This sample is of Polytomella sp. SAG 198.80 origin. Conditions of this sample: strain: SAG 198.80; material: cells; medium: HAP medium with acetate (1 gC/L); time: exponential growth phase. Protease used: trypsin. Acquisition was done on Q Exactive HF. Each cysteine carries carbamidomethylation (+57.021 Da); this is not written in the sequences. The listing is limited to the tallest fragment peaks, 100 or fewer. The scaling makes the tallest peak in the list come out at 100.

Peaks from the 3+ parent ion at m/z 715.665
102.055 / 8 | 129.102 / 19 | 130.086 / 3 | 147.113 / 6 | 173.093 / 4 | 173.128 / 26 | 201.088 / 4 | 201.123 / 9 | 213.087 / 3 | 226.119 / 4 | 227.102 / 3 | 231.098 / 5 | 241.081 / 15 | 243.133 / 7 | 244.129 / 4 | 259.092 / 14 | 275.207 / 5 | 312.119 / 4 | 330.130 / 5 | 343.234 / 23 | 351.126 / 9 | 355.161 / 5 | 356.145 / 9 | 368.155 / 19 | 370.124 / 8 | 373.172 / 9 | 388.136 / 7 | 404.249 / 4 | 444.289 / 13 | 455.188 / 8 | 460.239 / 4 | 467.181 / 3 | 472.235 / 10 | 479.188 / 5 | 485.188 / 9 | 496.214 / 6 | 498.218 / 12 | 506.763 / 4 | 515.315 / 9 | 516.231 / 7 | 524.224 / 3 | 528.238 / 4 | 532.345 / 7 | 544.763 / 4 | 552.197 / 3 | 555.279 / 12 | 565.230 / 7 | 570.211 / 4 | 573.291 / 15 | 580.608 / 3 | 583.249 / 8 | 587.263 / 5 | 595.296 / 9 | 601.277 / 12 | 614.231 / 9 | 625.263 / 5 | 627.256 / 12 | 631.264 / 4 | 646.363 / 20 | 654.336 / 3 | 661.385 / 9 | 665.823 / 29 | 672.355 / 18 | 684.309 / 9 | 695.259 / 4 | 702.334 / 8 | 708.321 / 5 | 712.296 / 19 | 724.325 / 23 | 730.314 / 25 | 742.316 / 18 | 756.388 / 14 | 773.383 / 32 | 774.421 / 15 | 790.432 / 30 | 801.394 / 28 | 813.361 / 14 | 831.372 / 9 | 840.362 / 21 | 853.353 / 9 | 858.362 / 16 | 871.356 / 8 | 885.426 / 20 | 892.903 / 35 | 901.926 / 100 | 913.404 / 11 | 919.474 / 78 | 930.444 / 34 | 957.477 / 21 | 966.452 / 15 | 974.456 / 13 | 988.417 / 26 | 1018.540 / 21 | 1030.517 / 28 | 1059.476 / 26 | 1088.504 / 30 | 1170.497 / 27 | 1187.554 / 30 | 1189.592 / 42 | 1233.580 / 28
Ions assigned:
147.11  y1 +K
343.23  y3 +PV
444.29  y4 +T
515.32  y5 +A
646.36  y6 +M
774.42  y7 +Q
1030.52  y9 +QQ
730.31  b6
858.36  b7 +Q
129.10  y1-H2O
130.09  y1-NH3
506.76  y9-H2O++
241.08  b2-NH3
368.16  b3-H2O
455.19  b4-H2O
583.25  b5-H2O
712.30  b6-H2O
840.36  b7-H2O
102.06  a1
Rank 1: EQQSQEQEQQQQMATPVK
Confidence in the match: 99%
Mods: none
Molecular formula: C86H141N27O35S
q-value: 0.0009
Neutral mass: 2143.973 Da